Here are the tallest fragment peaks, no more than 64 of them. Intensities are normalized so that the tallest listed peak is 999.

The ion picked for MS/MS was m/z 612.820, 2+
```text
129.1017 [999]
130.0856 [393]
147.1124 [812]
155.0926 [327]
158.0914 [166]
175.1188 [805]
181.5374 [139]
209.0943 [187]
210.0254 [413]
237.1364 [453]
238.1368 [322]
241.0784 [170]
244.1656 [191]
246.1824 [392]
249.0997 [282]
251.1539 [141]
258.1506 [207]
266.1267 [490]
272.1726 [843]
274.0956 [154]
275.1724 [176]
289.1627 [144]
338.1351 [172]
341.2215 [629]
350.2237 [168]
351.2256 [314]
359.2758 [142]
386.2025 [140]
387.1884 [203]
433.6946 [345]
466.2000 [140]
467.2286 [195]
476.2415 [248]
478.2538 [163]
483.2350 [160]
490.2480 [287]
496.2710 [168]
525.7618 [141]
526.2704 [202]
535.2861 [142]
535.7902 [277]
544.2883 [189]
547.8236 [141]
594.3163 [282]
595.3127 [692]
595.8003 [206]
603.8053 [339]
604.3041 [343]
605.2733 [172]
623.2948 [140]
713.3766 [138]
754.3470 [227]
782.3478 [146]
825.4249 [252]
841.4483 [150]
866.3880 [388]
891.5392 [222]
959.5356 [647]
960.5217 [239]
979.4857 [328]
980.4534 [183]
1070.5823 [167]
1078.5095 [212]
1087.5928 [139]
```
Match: HQNKDQDIVK (prob. 99%)
Modifications: none; Backbone bonds with an ion: 6 of 9; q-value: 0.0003; Protein: Tumor necrosis factor receptor superfamily member 11B (TNFRSF11B, O00300); Protein positions: 259-268; Taxon: Homo sapiens; Order not shown by the fragments: N3-D5, Q6-D7
Explained peaks: y1-H2O 129.1017, y1-NH3 130.0856, y1 147.1124, y2 246.1824, b2-NH3 249.0997, b2 266.1267, b7++ 433.6946, b4-H2O 490.2480, y9-H2O++ 535.2861, y9-NH3++ 535.7902, y9++ 544.2883, precursor-H2O++ 603.8053, precursor-NH3++ 604.3041, b5-H2O 605.2733, b5 623.2948, b7 866.3880, y8 959.5356, b8 979.4857, b9 1078.5095, y9 1087.5928

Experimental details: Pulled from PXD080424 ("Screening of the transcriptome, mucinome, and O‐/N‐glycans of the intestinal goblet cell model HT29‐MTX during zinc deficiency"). Material from Homo sapiens was analysed. The digesting enzyme was trypsin. The mass spectrometer used was Orbitrap Eclipse, with HCD as the fragmentation method.